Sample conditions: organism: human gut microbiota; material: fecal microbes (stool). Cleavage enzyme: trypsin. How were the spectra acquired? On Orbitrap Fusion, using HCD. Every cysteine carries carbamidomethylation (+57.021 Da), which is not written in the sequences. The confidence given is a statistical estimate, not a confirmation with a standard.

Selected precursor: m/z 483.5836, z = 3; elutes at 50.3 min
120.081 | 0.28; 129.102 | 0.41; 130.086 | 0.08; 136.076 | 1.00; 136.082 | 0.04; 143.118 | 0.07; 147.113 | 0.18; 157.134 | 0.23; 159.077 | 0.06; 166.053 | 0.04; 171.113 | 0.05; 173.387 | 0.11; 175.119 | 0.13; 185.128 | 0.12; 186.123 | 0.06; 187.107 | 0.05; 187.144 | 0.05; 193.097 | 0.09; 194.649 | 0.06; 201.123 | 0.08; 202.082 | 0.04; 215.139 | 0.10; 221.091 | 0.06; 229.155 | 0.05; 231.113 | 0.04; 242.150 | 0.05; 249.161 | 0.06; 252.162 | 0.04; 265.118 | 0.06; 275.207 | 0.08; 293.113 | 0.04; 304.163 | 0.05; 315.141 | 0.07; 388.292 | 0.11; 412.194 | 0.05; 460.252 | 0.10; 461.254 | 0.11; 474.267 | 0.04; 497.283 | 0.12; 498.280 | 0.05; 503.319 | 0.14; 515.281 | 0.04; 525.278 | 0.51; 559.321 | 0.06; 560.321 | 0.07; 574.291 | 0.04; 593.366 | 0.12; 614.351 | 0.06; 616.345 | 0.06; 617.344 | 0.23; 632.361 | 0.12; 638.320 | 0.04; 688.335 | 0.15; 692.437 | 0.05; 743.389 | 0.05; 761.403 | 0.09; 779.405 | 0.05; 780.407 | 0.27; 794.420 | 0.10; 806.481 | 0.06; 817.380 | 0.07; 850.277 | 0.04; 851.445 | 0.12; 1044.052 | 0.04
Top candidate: (carb)-DRPIYEEDLKK
Confidence in the match: leaning, 80%
Alternative assignments: none
Measured neutral mass: 1447.729 Da
Fragment annotation: 136.076 is imm Y, 525.278 is b4, 129.102 is y1-H2O, 147.113 is y1, 688.335 is b5, 503.319 is y4, 497.283 is a4, 632.361 is y5, 388.292 is y3, 761.403 is y6, 130.086 is y1-NH3, 275.207 is y2, 315.141 is b2, 817.380 is b6, 614.351 is y5-H2O, 194.649 is y3++, 265.118 is int(YE-CO), 412.194 is b3, 743.389 is y6-H2O, 293.113 is int(YE), 252.162 is y4++